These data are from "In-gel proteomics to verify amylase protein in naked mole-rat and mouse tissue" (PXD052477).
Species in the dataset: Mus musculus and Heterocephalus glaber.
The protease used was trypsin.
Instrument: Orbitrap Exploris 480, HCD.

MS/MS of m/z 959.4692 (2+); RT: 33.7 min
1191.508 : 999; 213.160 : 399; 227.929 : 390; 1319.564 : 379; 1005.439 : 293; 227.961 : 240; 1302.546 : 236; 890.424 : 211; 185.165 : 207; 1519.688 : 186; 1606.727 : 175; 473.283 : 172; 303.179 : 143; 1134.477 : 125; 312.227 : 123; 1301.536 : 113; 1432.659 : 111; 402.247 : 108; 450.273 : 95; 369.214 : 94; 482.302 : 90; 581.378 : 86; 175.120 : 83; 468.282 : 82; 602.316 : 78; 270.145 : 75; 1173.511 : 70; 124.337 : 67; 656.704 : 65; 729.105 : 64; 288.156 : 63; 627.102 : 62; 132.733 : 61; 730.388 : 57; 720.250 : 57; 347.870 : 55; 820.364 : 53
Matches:
1) LVVSSLQGEDC(+57.02)QEAVQR 99%
Formula: C78H132N24O30S
Calculated monoisotopic mass: 1916.9262 Da
Intensity explained: 75%
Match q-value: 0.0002
Protein: COMM domain-containing protein 5 (Commd5, G5C5R0)
Residues: 54-70
Species: Heterocephalus glaber
Neutral mass: 1916.924 Da
Marked peaks: y1 (175.120), a2 (185.165), b2 (213.160), internal SSL-H2O (270.145), internal SSL (288.156), y2 (303.179), b3 (312.227), y3 (402.247), b5-H2O (468.282), y4 (473.283), y5 (602.316), y6 (730.388), y7 (890.424), y8 (1005.439), y9 (1134.477), y10-H2O (1173.511), y10 (1191.508), y11-H2O (1301.536), y11-NH3 (1302.546), y11 (1319.564), y12 (1432.659), y13 (1519.688), y14 (1606.727)